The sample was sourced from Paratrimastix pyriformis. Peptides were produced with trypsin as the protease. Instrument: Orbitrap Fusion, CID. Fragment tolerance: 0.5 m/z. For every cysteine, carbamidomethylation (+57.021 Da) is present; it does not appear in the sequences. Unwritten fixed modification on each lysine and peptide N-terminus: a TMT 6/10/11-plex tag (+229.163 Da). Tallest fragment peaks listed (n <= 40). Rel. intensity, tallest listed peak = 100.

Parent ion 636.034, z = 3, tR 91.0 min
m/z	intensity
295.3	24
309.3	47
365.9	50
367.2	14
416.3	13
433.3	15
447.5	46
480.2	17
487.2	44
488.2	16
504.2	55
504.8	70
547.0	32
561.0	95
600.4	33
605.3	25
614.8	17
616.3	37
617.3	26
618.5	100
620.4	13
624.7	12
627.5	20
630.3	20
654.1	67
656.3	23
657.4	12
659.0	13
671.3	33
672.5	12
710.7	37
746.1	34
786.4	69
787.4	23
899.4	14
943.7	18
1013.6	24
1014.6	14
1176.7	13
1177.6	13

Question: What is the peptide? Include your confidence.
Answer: HIHLYNIDAIAVAAR (prob. 99%)

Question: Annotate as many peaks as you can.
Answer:
416.3 y4
487.2 y5
600.4 y6
671.3 y7
786.4 y8
899.4 y9
1013.6 y10
1176.7 y11
367.2 b1
480.2 b2
309.3 b3 2+
365.9 b4 2+
447.5 b5 2+
504.2 b6 2+
561.0 b7 2+
618.5 b8 2+
654.1 b9 2+
710.7 b10 2+
746.1 b11 2+
630.3 prec-H2O 3+
488.2 y5 iso1
672.5 y7 iso1
787.4 y8 iso1
1014.6 y10 iso1

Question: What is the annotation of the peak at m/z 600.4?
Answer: m/z 600.4 is identified as y6, representing the last 6 residues (IAVAAR), charge 1+.